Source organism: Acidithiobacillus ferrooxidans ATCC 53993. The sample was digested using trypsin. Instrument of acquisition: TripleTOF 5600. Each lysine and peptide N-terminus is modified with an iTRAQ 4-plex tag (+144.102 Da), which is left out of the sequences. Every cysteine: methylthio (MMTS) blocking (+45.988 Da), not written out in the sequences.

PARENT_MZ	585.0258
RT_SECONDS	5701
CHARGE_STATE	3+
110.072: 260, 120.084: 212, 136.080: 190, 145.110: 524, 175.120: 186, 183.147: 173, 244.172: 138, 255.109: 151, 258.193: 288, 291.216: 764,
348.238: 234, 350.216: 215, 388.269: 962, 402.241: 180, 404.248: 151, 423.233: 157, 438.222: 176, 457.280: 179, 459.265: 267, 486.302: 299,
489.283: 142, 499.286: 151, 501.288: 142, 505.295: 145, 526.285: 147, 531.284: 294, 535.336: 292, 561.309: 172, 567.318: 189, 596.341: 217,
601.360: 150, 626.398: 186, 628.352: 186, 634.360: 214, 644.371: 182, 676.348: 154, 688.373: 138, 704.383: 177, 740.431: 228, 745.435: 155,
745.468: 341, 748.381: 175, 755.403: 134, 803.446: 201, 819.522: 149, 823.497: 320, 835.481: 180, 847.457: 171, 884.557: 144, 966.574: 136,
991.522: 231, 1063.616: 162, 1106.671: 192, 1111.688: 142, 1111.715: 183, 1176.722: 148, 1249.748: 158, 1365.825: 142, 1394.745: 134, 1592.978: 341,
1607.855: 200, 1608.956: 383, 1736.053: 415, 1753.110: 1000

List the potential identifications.
LIDRPIRPLFPK (90%)

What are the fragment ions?
1753.110 precursor, 388.269 y2, 291.216 y1, 145.110 cleaved tag, 745.468 y5, 486.302 b3, 535.336 y3, 258.193 b1, 120.084 imm(F), 1111.715 y8, 884.557 y6-NH3, 1365.825 b10

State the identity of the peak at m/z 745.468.
The signal at m/z 745.468 is annotated y5: the last 5 residues (PLFPK), charge 1+.